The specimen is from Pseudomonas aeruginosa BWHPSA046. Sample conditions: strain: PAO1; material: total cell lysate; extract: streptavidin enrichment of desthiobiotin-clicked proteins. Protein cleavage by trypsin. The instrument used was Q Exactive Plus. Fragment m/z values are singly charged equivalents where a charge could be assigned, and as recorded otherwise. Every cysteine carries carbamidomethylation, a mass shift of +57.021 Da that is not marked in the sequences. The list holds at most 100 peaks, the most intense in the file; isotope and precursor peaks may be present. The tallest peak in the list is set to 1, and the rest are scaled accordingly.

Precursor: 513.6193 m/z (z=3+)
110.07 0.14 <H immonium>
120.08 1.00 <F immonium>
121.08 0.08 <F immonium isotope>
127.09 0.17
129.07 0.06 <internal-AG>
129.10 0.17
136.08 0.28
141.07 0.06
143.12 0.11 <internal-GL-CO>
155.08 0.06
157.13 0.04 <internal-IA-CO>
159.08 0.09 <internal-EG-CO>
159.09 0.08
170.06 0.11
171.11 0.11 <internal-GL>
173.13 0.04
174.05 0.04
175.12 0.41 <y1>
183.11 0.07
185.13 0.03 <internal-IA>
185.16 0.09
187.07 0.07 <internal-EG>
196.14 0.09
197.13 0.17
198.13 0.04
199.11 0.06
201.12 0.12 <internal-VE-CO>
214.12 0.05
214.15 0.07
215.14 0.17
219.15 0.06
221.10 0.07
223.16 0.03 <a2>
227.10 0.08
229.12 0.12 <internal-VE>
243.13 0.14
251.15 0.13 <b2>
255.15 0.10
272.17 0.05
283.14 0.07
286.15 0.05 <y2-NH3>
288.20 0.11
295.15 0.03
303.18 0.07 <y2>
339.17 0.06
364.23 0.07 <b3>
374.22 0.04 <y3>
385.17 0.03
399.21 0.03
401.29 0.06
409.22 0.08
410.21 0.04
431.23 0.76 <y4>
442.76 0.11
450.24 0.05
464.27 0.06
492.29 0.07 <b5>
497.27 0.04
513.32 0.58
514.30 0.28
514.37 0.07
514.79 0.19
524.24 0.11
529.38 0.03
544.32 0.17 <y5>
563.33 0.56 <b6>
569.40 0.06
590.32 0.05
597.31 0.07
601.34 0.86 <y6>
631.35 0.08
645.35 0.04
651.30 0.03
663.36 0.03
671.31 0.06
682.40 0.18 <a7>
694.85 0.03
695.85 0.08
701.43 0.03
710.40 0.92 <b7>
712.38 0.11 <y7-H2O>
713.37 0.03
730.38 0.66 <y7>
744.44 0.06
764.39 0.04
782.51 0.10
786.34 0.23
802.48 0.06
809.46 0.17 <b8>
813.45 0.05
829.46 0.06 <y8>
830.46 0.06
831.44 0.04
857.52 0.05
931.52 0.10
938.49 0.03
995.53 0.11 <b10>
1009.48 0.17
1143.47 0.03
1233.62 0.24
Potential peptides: {"HLIAGAFVEGLGAQR": "99%"}
Chemical formula: C69H111N21O19 | Mass error: -0.3 ppm | Matched intensity: 54% | Bond coverage: 12 of 14 | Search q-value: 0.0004 | Protein match: Methylmalonate-semialdehyde dehydrogenase [acylating] (mmsA, P28810) | Location: 7-21 | Taxon: Pseudomonas aeruginosa | Residues whose order the peaks leave open: H1-L2, A4-G5